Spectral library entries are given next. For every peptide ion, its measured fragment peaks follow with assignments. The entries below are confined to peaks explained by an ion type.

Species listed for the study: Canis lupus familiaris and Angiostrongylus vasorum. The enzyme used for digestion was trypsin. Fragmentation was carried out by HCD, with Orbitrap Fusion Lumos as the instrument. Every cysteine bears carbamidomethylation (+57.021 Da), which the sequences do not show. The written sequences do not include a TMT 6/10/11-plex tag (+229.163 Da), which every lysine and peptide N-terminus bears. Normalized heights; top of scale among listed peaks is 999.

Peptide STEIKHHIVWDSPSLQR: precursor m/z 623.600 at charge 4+
1200.634	68 <y10>
1154.688	12 <b6>
1087.550	277 <y9>
1069.541	15 <y9-H2O>
1017.632	15 <b5>
988.482	240 <y8>
970.472	16 <y8-H2O>
802.404	128 <y7>
785.381	10 <y7-NH3>
752.455	16 <b9²⁺>
702.920	28 <b8²⁺>
687.377	317 <y6>
670.351	13 <y6-NH3>
660.376	21 <b4>
646.379	148 <b7²⁺>
632.381	106 <a4>
631.352	10 <b12³⁺>
602.341	18 <b11³⁺>
600.345	106 <y5>
583.318	28 <y5-NH3>
577.849	999 <b6²⁺>
568.846	13 <b6-H2O²⁺>
547.291	53 <b3>
509.320	255 <b5²⁺>
503.292	32 <y4>
501.972	29 <b9³⁺>
495.323	50 <int. KH>
468.950	67 <b8³⁺>
431.255	139 <b7³⁺>
426.234	12 <int. PSLQ>
416.260	15 <y3>
385.568	40 <b6³⁺>
300.676	15 <y5²⁺>
286.151	14 <y2-NH3>
251.150	21 <int. HI>
230.169	45 <whole tag>
223.154	43 <int. HI-CO>
185.091	12 <int. SP>
175.118	42 <y1>
159.091	16 <immonium W>
110.071	201 <immonium H>
Conf.: near certain

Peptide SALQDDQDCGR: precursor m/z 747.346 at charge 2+
1102.519	792 <b8>
859.435	768 <b6>
750.282	585 <y6>
744.407	429 <b5>
635.257	486 <y5>
501.324	716 <b3>
392.171	999 <y3>
388.240	411 <b2>
317.202	423 <b1>
289.206	352 <a1>
230.170	531 <whole tag>
Conf.: near certain